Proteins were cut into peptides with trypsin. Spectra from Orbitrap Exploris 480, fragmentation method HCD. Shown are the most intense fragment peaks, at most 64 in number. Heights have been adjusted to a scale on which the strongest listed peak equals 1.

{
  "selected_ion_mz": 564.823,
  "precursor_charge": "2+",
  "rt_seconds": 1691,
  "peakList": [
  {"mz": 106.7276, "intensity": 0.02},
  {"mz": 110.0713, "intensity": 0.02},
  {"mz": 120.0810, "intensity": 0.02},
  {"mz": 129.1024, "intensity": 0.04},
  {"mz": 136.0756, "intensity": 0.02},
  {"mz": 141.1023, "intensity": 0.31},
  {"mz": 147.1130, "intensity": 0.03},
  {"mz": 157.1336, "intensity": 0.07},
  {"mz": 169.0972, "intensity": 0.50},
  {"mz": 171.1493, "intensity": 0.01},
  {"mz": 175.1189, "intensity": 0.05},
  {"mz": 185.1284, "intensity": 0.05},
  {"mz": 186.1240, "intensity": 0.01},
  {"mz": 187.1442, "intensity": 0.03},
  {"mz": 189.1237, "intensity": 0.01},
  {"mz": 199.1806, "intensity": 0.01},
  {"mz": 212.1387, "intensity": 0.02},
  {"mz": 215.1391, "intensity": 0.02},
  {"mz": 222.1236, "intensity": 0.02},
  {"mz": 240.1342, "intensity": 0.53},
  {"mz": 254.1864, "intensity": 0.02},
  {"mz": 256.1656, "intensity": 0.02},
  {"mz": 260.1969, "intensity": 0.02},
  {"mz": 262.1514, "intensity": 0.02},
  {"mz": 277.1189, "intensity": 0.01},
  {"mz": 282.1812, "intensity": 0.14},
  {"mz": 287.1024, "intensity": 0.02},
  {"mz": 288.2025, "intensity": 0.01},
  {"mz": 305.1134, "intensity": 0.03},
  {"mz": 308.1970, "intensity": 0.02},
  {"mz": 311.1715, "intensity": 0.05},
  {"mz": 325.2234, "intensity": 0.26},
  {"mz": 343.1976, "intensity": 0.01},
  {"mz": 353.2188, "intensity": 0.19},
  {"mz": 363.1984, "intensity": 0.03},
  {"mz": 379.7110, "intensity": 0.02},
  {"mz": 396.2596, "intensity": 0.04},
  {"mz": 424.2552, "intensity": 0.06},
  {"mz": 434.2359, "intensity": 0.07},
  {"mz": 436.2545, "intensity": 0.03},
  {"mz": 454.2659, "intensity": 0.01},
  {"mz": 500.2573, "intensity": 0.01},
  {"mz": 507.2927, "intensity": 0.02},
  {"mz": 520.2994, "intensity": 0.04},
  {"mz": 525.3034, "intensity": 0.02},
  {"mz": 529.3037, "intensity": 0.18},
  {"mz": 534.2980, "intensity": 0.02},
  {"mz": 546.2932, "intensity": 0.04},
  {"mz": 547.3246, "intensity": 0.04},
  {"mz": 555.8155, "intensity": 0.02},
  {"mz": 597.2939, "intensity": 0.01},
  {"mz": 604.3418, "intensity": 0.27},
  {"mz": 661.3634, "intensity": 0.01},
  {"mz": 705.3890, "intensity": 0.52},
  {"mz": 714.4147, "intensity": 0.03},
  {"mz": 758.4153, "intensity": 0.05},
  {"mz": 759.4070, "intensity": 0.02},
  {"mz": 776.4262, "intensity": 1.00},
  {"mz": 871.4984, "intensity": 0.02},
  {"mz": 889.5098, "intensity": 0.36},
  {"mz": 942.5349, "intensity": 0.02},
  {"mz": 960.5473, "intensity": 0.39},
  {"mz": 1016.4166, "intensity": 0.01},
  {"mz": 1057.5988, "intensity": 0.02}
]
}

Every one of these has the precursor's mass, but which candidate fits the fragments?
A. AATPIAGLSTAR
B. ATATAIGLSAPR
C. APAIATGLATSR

C, namely APAIATGLATSR. b and y ions matched to peaks: 8 for A, 3 for B and 17 for C.

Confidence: secure, 99%
Peak identities: 141.10 (a(2)) | 157.13 (int(AI-CO)) | 169.10 (b(2)) | 175.12 (y(1)) | 185.13 (int(AI)) | 212.14 (a(3)) | 222.12 (b(3)-H2O) | 240.13 (b(3)) | 256.17 (int(AIA)) | 262.15 (y(2)) | 282.18 (int(PAI)) | 325.22 (a(4)) | 343.20 (int(IATG)) | 353.22 (b(4)) | 363.20 (y(3)) | 379.71 (y(8)-H2O^2) | 396.26 (a(5)) | 424.26 (b(5)) | 434.24 (y(4)) | 436.25 (y(9)-H2O^2) | 454.27 (int(PAIAT)) | 507.29 (b(6)-H2O) | 520.30 (y(11)-H2O^2) | 525.30 (b(6)) | 529.30 (y(11)^2) | 547.32 (y(5)) | 555.82 (precursor-H2O^2) | 604.34 (y(6)) | 705.39 (y(7)) | 758.42 (y(8)-H2O) | 759.41 (y(8)-NH3) | 776.43 (y(8)) | 871.50 (y(9)-H2O) | 889.51 (y(9)) | 942.53 (y(10)-H2O) | 960.55 (y(10)) | 1057.60 (y(11))